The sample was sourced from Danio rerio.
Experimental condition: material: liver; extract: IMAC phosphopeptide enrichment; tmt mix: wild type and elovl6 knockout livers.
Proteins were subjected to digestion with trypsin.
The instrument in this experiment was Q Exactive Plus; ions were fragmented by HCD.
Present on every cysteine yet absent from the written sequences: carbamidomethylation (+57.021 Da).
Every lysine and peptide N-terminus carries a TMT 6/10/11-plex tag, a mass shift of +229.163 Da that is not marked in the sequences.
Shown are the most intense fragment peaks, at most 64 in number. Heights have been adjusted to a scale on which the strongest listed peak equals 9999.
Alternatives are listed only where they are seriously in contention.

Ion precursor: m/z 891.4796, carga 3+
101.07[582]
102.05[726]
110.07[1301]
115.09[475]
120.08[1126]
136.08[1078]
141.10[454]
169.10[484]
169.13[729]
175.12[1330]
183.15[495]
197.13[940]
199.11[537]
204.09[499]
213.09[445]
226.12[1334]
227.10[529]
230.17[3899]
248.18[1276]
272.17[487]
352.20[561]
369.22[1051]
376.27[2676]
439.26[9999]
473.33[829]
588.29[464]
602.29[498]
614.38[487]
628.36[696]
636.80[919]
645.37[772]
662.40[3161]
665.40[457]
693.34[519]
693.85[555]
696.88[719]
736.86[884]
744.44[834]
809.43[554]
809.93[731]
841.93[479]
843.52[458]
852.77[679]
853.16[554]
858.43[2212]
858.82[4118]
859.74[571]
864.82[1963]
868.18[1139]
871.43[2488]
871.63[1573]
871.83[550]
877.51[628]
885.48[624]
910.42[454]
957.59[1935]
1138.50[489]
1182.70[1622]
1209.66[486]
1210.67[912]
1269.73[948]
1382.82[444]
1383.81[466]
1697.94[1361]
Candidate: VERPPS[Phospho]PMSISPQPVVPPVPPR [0.99]
Modified residues: phosphorylation on S6
Formula: C115[13C]4H196N30[15N]O34PS
Theoretical neutral mass: 2671.4124 Da
Precursor error: +1.7 ppm
Intensity explained: 61%
Backbone bonds with an ion: 11 of 21
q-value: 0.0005
Protein match: E3 ubiquitin-protein ligase CBL (cbl, Q5U376)
Residues: 468-489
Neutral mass: 2671.417 Da
Peaks accounted for: {"y1+ +R": 175.12, "y2+ +P": 272.17, "y3+ +P": 369.22, "y6+ +PPV": 662.40, "y9+ +PVV": 957.59, "y11+ +PQ": 1182.70, "y12+ +S": 1269.73, "y13+ +I": 1382.82, "y16+ +PMS": 1697.94, "b3+ +VER": 614.38, "b8++": 602.29, "y3-NH3+": 352.20, "y6-NH3+": 645.37, "y7-NH3+": 744.44, "b6-H3PO4+": 877.51, "b6-H3PO4++": 439.26, "b9-H2O++": 636.80, "b10-H2O++": 693.34, "b11-H3PO4++": 696.88, "b11-H2O++": 736.86, "b13-H3PO4++": 809.43, "precursor-H3PO4+++": 858.82, "precursor-H2O+++": 885.48, "internal PV-CO": 169.13, "internal PV": 197.13, "internal PQ": 226.12, "Q immonium": 101.07, "E immonium": 102.05, "intact tag": 230.17, "b10-H2O++ isotope": 693.85, "b13-H3PO4++ isotope": 809.93, "y13+ isotope": 1383.81}